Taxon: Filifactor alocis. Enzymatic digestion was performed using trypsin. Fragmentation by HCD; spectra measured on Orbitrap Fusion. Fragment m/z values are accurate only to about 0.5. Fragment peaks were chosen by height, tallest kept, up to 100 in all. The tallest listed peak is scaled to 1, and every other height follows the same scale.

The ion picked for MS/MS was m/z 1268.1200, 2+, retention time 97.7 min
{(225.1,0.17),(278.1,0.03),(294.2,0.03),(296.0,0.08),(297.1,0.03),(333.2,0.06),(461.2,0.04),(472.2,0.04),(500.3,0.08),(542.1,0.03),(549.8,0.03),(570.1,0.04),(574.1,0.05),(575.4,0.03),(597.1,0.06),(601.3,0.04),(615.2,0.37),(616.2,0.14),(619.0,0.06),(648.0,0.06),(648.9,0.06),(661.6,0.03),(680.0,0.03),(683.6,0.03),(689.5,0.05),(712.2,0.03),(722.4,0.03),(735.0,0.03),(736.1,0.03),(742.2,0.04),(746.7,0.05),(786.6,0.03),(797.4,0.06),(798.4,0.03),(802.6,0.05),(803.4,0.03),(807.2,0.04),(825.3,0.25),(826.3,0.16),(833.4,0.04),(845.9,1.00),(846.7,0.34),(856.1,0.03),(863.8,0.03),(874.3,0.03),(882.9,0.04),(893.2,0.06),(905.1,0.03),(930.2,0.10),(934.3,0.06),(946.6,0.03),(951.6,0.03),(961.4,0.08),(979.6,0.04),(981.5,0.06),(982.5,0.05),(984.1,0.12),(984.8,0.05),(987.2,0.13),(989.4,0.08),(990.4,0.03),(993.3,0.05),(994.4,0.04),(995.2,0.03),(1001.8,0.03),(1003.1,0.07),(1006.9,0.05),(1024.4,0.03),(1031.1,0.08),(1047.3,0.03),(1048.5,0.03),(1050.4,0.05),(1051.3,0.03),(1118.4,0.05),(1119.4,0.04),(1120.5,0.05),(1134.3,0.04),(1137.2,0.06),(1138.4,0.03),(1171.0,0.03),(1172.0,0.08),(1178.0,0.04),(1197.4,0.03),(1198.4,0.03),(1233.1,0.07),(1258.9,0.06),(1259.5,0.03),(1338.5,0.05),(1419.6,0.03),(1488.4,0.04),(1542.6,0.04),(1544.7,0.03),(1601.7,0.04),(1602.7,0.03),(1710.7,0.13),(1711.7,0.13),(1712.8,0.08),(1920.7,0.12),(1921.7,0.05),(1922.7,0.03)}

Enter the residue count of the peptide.
Number of residues: 24.

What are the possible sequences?
SHAGFDPLPAGFGYAIMNDIQSVK (0.99)

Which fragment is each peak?
b6 at 615.2, b8 at 825.3, b2 at 225.1, b8 iso1 at 826.3, b6 iso1 at 616.2, y16 at 1710.7, y16 iso1 at 1711.7, y18 at 1920.7, b5 at 500.3, b3 at 296.0, y8 at 934.3, y3 at 333.2, a8 at 797.4, b6-H2O at 597.1, y5 at 574.1, y12 at 1338.5, y18 iso1 at 1921.7, b11 at 1050.4, y10 at 1118.4, y6 at 689.5, y21++ at 1120.5, b10 at 993.3, b16 at 1601.7, y4 at 461.2, y10 iso1 at 1119.4, y14 at 1542.6, a5 at 472.2, b11 iso1 at 1051.3, b7 at 712.2, y9 at 1047.3, b3-H2O at 278.1, b12 at 1197.4, b16 iso1 at 1602.7

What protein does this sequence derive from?
Acetylornithine aminotransferase (argD, D6GTY0), residues 159 to 182.

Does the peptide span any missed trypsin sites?
It has none.

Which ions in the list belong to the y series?
y3, y4, y5, y6, y8, y9, y10, y12, y14, y16, y18 and y21.

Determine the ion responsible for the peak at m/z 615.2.
m/z 615.2: b6, the first 6 residues (SHAGFD), charge 1+.